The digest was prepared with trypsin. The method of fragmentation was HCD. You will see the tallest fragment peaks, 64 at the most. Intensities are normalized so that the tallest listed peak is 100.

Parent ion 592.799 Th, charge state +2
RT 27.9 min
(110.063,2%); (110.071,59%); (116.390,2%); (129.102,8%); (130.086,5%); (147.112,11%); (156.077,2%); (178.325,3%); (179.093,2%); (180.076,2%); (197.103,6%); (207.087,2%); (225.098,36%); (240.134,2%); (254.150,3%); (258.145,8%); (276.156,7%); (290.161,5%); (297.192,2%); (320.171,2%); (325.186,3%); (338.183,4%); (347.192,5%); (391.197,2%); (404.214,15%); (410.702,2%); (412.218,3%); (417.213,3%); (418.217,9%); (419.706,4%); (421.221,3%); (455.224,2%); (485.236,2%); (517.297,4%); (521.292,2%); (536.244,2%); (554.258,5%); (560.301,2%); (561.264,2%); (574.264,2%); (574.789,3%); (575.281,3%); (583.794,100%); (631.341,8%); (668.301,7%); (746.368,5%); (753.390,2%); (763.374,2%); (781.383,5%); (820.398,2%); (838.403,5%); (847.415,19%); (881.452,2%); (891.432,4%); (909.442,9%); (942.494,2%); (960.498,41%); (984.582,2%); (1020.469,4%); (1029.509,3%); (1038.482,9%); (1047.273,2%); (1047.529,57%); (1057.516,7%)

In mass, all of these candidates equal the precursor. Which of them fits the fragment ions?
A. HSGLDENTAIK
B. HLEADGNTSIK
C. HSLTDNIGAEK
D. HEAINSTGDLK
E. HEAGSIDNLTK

HSLTDNIGAEK, candidate C.

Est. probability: 99%
Peaks accounted for: 110.071 immonium H; 129.102 y(1)-H2O; 130.086 y(1)-NH3; 147.112 y(1); 197.103 a(2); 207.087 b(2)-H2O; 225.098 b(2); 258.145 y(2)-H2O; 276.156 y(2); 320.171 b(3)-H2O; 338.183 b(3); 347.192 y(3); 391.197 b(7) 2+; 404.214 y(4); 410.702 b(8)-H2O 2+; 419.706 b(8) 2+; 421.221 b(4)-H2O; 455.224 b(9) 2+; 517.297 y(5); 536.244 b(5)-H2O; 554.258 b(5); 583.794 precursor-H2O 2+; 631.341 y(6); 668.301 b(6); 746.368 y(7); 753.390 a(7); 763.374 b(7)-H2O; 781.383 b(7); 820.398 b(8)-H2O; 838.403 b(8); 847.415 y(8); 881.452 a(9); 891.432 b(9)-H2O; 909.442 b(9); 942.494 y(9)-H2O; 960.498 y(9); 1020.469 b(10)-H2O; 1038.482 b(10); 1047.529 y(10)